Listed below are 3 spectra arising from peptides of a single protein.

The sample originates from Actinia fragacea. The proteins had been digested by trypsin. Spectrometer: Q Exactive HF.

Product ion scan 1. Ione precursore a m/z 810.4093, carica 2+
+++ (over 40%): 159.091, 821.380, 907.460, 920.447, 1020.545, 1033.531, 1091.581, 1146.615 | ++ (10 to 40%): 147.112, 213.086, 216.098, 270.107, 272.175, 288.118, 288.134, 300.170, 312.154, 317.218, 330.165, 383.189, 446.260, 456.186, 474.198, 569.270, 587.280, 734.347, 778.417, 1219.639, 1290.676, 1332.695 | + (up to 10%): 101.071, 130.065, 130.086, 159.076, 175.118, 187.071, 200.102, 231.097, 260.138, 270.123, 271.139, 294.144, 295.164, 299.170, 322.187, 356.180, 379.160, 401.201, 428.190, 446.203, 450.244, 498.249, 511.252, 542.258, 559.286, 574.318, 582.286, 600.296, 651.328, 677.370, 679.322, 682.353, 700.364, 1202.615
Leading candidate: DATWLLVSC(+57.02)QEGLK
Confidence in the match: high, 99%
Runners-up: -
What each peak is:
- y1, 147.112
- y3, 317.218
- y4, 446.260
- y5, 574.318
- y6, 734.347
- y7, 821.380
- y8, 920.447
- y9, 1033.531
- y10, 1146.615
- y11, 1332.695
- b2, 187.071
- b3, 288.118
- b4, 474.198
- b5, 587.280
- b6, 700.364
- y1-17, 130.086
- b3-18, 270.107
- b4-18, 456.186
- b5-18, 569.270
- b6-18, 682.353
- a2, 159.076
- a4, 446.203
- a5, 559.286
- int. TW-28, 260.138
- int. TW-18, 270.123
- int. WL-28, 272.175
- int. TW, 288.134
- int. WL, 300.170
- imm Q, 101.071
- imm W, 159.091

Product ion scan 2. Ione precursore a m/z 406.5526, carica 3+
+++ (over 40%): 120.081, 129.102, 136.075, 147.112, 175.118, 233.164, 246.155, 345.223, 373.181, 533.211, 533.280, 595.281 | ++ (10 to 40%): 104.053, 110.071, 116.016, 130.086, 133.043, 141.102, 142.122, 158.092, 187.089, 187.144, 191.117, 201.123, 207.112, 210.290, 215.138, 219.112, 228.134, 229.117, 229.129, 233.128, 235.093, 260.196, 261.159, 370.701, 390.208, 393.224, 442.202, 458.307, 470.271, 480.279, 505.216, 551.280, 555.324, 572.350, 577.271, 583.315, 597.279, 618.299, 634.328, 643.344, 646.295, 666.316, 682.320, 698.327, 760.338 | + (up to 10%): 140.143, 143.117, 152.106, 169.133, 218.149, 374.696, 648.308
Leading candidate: RTDC(+57.02)LNIVAR
Confidence in the match: high, 99%
Runners-up: -
What each peak is:
- y1, 175.118
- y2, 246.155
- y3, 345.223
- y4, 458.307
- y5, 572.350
- b3, 373.181
- b4, 533.211
- b5, 646.295
- b6, 760.338
- y1-17, 158.092
- y2-17, 229.129
- y5-17, 555.324
- a4, 505.216
- a5, 618.299
- imm C(cam), 133.043

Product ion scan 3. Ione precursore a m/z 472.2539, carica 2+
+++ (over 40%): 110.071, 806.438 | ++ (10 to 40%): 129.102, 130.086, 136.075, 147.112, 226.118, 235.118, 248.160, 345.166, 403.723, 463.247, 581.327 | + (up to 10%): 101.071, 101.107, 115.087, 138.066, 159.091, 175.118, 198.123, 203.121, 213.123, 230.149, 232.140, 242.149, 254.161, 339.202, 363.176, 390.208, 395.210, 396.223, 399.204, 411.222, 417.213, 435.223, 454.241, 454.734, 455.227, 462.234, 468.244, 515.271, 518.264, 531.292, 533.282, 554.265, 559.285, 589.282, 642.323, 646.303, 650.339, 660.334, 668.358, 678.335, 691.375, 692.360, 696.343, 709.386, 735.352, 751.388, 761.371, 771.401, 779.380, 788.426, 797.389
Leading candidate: HPQLGYTK
Confidence in the match: high, 99%
Runners-up: -
What each peak is:
- y1, 147.112
- y2, 248.160
- y3, 411.222
- y4, 468.244
- y5, 581.327
- y6, 709.386
- y7, 806.438
- y7^2, 403.723
- b2, 235.118
- b3, 363.176
- b5, 533.282
- b6, 696.343
- b7, 797.389
- y1-18, 129.102
- y1-17, 130.086
- y2-18, 230.149
- y6-18, 691.375
- y6-17, 692.360
- y7-18, 788.426
- y7-17^2, 395.210
- b3-18, 345.166
- b5-18, 515.271
- b6-18, 678.335
- b7-18, 779.380
- p-18^2, 463.247
- int. PQ-28, 198.123
- int. PQ, 226.118
- int. QL, 242.149
- int. PQL, 339.202
- int. PQLG, 396.223
- int. LGYT, 435.223
- int. QLGY, 462.234
- int. PQLGY, 559.285
- int. PQLGYT, 660.334
- imm Q, 101.071
- imm K, 101.107
- imm H, 110.071
- imm Y, 136.075

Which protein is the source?
Uncharacterized protein LOC116294664 isoform X1 (LOC116294664, A0A6P8HZX9, Actinia tenebrosa).

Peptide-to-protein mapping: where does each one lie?
DATWLLVSCQEGLK (111-124), RTDCLNIVAR (588-597), HPQLGYTK (613-620).

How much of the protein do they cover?
Coverage: 32 of 626 residues, 5%.